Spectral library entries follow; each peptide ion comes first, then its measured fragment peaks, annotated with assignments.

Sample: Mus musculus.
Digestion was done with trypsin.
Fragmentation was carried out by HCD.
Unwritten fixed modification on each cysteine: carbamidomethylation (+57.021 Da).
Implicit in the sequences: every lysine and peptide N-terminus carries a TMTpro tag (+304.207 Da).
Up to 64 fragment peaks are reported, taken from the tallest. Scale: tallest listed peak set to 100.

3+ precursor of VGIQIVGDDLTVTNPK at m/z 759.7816
548.373;100 y2
702.447;59 b4
815.531;51 b5
914.599;30 b6
763.463;28 y4
408.270;16
574.389;15 b3
1201.676;15 b9
662.416;14 y3
451.320;14 y1
461.304;11 b2
404.283;11 b1
387.151;11 internal VGDD
457.804;8
351.727;8
1086.647;8 b8
201.123;7 internal TV
862.531;7 y5
314.685;6
971.620;6 b7
963.581;5 y6
1314.760;5 b10
274.690;5 y2++
305.215;5 whole tag
1398.800;5 b11-H2O iso1
583.272;5
708.407;4
1397.797;4 b11-H2O
371.120;4
673.383;4
388.288;4
173.128;4 internal TV-CO
484.205;4
699.404;4
500.236;4
312.156;4 internal DLT-H2O
1415.814;3 b11
502.214;3
547.370;3
546.394;3 a3
288.082;3 internal GDD
787.535;3 a5
284.161;3
674.452;2 a4
272.124;2 internal VGD
330.166;2 internal DLT
774.433;2
376.288;2 a1
756.420;2
690.895;2
427.184;2
486.315;2
216.098;2 internal TN
645.390;2 y3-NH3
746.440;2 y4-NH3
814.532;2
197.129;2
845.509;2 y5-NH3
734.936;2
798.507;2 b5-NH3
183.113;2 internal TV-H2O
466.194;2
565.263;1
808.965;1
Certainty: very strong

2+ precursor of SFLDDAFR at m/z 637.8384
1114.535;100
1113.534;63
393.225;50 y3
882.454;37 b5
508.252;36 y4
175.119;26 y1
767.427;23 b4
953.491;17 b6
1119.553;16
1117.544;16
120.081;16 F immonium
1096.512;11
1143.533;8
305.161;7 y2-NH3
539.316;7 b2
158.093;7 y1-NH3
392.247;6 b1
1100.560;5 b7
652.399;5 b3
1042.498;5
1142.533;5
883.433;5 y7
628.834;4 precursor-H2O++
1112.538;4
123.838;4
970.464;4
190.098;3
233.181;3
1045.507;3
123.727;3
623.279;3 y5
1095.524;3
1099.519;2
736.363;2 y6
322.188;2 y2
376.199;2 y3-NH3
191.118;2 internal AF-CO
230.171;2
1102.529;2
305.215;2 whole tag
491.226;2 y4-NH3
1072.571;2 a7
232.177;2
1101.537;2
358.188;1
606.252;1 y5-NH3
219.113;1 internal AF
231.061;1 internal DD
1024.476;1
511.321;1 a2
477.250;1
925.497;1 a6
1148.556;1
616.827;1
1054.493;1
791.466;1
624.405;1 a3
157.109;1 y1-H2O
Certainty: very strong

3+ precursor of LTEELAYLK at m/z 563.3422
777.432;100 b4
451.320;83 y1
136.076;62 Y immonium
961.553;52 b6
727.468;30 y3
890.516;24 b5
648.389;19 b3
798.504;9 y4
249.160;9 internal YL-CO
445.762;8
519.347;7 b2
418.299;7 b1
549.829;7
1124.618;6 b7
207.113;6 internal AY-CO
389.220;5
776.429;5
450.318;4
305.214;4 whole tag
230.170;4
481.280;3
235.108;3 internal AY
501.336;3 b2-H2O
120.081;3
749.437;3 a4
315.693;3
565.363;3
259.093;3 internal EE
548.374;3
960.551;3
759.421;2 b4-H2O
277.155;2 internal YL
388.287;2
586.389;2
560.279;2
943.544;2 b6-H2O
623.369;2
550.389;2
241.082;2 internal EE-H2O
862.522;2 a5
522.359;1
933.557;1 a6
364.237;1 y3++
889.517;1
726.466;1
447.326;1
461.304;1
210.160;1
404.283;1
888.499;1
508.343;1
380.213;1
647.387;1
865.457;1
1096.618;1 a7
872.504;1 b5-H2O
348.191;1 internal LAY
282.706;1 y2++
Certainty: very strong

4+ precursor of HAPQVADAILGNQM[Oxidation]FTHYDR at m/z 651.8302
513.311;100 b2
369.715;86 b4++
442.273;59 b1
547.800;59 b8++
512.281;50 b7++
177.112;42
419.249;36 b5++
226.119;34 internal PQ
838.383;28 y6
691.315;27 y5
635.384;27
451.320;26
1220.547;26 y10-CH4SO
120.081;24 F immonium
175.119;24 y1
590.268;22 y4
405.252;22
355.717;22
453.210;19 y3
1284.543;19 y10
699.316;17 y11++
305.685;17 b3++
921.423;16 y7-CH4SO
642.775;15 y10++
314.199;14
258.109;14 internal ADA
221.640;14 b1++
1397.630;14 y11
414.279;12 a1
1333.632;12 y11-CH4SO
325.187;11 internal PQV
744.420;11
221.138;10
884.910;10 y15++ iso1
985.417;10 y7
454.768;10 b6++
207.643;10
695.896;10
300.155;9 internal DAI
604.341;9 b9++
175.096;9
257.159;9 b2++
371.193;9 internal ADAI
604.364;9
717.446;9
760.377;9
550.389;8
667.821;8 y11-CH4SO++ iso1
884.410;8 y15++
305.214;8 whole tag
738.423;8 b4
343.198;8
667.318;8 y11-CH4SO++
290.146;8 y2
357.176;8 internal VADA
485.315;7 a2
748.431;7
590.345;7
791.377;6 y13++
610.776;6 y10-CH4SO++
136.076;6 Y immonium
198.124;6 internal PQ-CO
1113.477;6 y8
511.252;6 internal PQVAD
Certainty: very strong

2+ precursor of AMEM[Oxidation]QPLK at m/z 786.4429
746.455;100
754.444;78 precursor-CH4SO++
661.457;23 y3
451.321;16 y1
1347.745;11
847.431;10 b5-CH4SO
1331.769;9
1346.749;9
1411.747;8
376.252;8 b1
636.335;8 b3
1352.766;7
911.428;7 b5
1410.749;6
1330.772;5
1416.767;5
230.170;5
507.293;5 b2
1415.761;5
1334.779;5
1351.758;5
1350.755;5
305.215;5 whole tag
824.464;4
1057.568;4 b7-CH4SO
719.370;4 b4-CH4SO
1414.759;4
233.180;3
323.225;3
665.380;3
872.554;3 y5-CH4SO
1345.756;3
136.076;3
1132.635;3 y7-CH4SO
1121.567;3 b7
789.514;3 y4
778.930;3
783.371;3 b4
608.341;3 a3
1169.682;2
736.398;2
1409.753;2
772.492;2 y4-NH3
1413.759;2
159.092;2
745.439;2
585.346;2
936.551;2 y5
1196.634;2 y7
348.256;2 a1
232.176;2
819.440;2
1124.573;2
1203.672;2
1342.719;2
777.392;2
777.440;1 precursor-H2O++
1001.597;1 y6-CH4SO
564.404;1 y2
711.920;1
388.288;1
1278.723;1
852.463;1
1267.681;1
Certainty: very strong